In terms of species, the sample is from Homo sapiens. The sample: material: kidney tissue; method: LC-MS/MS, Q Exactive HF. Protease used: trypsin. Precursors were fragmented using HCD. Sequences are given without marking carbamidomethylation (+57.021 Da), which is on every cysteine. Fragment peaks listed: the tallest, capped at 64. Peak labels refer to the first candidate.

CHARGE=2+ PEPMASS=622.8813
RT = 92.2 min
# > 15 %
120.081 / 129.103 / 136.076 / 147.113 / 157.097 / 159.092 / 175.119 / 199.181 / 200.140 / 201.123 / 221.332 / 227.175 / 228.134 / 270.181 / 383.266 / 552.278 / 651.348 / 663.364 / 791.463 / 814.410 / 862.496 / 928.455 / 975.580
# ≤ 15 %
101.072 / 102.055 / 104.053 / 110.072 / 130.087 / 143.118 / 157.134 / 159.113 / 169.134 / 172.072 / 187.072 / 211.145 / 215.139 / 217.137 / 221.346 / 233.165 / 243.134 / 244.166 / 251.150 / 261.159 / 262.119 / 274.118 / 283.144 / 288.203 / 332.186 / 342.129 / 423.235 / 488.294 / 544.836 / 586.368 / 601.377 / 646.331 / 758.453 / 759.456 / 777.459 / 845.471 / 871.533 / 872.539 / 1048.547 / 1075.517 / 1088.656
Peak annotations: 175.119: y1 +R, 663.364: y5, 332.186: y5^2+, 791.463: y6 +K, 862.496: y7 +A, 975.580: y8 +I, 488.294: y8^2+, 1088.656: y9 +L, 544.836: y9^2+, 157.097: b1 +[Carbamyl]-I, 270.181: b2 +L, 383.266: b3 +I, 845.471: y7-NH3, 423.235: y7-NH3^2+, 129.103: a1, 199.181: internal LI-CO, 200.140: internal AK, 211.145: internal PI, 227.175: internal LI, 104.053: imm M, 120.081: imm F
Top hit: [Carbamyl]-ILIAKPIMFR
Confidence in the match: 0.99
Formula: C59H101N15O12S
Mass error: +0.5 ppm
Share of listed intensity explained: 63%
Cleavages seen: 6 of 9
Residues the ladder does not order: P6-F9